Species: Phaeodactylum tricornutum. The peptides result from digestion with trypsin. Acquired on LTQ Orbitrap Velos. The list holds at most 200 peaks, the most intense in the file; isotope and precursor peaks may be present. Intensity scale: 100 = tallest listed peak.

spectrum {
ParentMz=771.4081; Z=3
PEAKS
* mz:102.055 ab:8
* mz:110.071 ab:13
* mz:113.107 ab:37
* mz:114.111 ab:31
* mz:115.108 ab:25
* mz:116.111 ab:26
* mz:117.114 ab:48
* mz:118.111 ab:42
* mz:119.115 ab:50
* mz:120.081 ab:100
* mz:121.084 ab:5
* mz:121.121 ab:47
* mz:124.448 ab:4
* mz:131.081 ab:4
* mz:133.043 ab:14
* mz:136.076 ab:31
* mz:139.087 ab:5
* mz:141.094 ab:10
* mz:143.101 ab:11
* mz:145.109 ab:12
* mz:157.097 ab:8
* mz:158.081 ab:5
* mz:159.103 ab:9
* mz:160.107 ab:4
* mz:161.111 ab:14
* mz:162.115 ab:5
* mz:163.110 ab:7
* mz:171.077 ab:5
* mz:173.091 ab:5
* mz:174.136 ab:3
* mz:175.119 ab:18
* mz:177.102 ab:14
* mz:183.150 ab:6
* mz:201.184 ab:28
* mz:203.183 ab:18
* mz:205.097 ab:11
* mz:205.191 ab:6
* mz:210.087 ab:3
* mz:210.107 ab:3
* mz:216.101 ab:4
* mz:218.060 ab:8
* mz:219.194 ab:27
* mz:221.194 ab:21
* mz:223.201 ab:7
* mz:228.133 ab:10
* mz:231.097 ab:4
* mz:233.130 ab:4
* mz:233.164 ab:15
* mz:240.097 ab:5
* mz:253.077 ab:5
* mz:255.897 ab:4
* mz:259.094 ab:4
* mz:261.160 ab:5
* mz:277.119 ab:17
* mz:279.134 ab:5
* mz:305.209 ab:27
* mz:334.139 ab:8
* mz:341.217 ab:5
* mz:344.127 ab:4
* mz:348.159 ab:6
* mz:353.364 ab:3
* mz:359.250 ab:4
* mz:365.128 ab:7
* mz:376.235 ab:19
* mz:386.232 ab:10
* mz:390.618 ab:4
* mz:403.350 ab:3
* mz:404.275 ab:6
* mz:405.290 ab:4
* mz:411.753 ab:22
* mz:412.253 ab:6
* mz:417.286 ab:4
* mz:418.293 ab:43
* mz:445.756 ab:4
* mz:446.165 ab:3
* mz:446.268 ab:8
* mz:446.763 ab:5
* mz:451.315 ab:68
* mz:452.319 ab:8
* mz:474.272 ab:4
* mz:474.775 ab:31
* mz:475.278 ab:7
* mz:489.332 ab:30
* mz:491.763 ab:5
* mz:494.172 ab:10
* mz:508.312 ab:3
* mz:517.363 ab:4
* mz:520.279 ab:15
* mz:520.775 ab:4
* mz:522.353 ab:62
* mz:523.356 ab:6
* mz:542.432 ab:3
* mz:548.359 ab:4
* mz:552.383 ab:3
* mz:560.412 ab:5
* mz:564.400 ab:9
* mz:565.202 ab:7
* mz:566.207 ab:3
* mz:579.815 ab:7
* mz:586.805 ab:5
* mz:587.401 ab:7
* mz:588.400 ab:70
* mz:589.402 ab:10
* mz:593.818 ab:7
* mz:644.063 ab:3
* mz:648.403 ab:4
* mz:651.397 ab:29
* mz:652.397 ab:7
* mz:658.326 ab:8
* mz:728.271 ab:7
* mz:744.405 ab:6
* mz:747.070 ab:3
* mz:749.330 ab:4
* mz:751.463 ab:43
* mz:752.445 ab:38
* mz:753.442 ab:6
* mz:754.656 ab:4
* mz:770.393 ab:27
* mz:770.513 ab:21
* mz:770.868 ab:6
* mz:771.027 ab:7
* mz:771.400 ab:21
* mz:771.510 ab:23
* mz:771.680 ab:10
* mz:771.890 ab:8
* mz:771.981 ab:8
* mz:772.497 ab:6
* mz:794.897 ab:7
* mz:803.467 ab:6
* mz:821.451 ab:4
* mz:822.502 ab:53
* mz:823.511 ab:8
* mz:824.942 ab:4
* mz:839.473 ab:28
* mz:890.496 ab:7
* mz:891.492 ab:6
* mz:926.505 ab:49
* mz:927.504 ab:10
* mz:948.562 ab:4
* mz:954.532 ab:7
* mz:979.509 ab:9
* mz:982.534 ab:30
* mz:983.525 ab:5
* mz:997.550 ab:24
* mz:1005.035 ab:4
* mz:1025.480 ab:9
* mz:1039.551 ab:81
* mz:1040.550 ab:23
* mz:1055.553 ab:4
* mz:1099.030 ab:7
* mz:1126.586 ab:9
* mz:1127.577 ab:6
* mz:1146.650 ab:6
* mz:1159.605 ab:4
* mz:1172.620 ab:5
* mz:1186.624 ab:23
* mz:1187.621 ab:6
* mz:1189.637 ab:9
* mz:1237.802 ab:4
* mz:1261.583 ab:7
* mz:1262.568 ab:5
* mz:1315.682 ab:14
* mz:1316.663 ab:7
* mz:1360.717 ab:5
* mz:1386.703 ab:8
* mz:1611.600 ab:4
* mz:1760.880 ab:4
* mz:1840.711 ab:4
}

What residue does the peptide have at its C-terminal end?
Lysine, i.e. K.

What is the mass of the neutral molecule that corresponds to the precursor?
2311.202 Da, where the mass equals 3 times (m/z − 1.00728).

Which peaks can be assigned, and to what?
y1 (451.315) | y2 (522.353) | y3 (651.397) | y4 (752.445) | y5 (839.473) | y6 (926.505) | y7 (997.550) | y8 (1126.586) | b1 (418.293) | b2 (489.332) | b3 (588.400) | b4 (751.463) | b5 (822.502) | b6 (982.534) | b7 (1039.551) | b8 (1186.624) | b10 (1386.703) | a3 (560.412) | a6 (954.532) | precursor 3+ (771.400) | int(GF-CO) (177.102) | int(GF) (205.097) | int(C(cam)G) (218.060) | int(TE) (231.097) | int(FE) (277.119) | int(GFE) (334.139) | int(C(cam)GF) (365.128) | int(C(cam)GFE) (494.172) | immonium E (102.055) | immonium C(cam) (133.043) | immonium Y (136.076) | intact tag (305.209) | reporter (113.107) | reporter (114.111) | reporter (115.108) | reporter (116.111) | reporter (117.114) | reporter (118.111) | reporter (119.115) | reporter (121.121) | y1 iso1 (452.319) | y2 iso1 (523.356) | b3 iso1 (589.402) | y3 iso1 (652.397) | y4 iso1 (753.442) | b5 iso1 (823.511) | y6 iso1 (927.504) | b7 iso1 (1040.550) | b8 iso1 (1187.621)

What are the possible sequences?
(itraq8)-IAVYAC(cam)GFEASSTEAK(itraq8) (prob. 99%)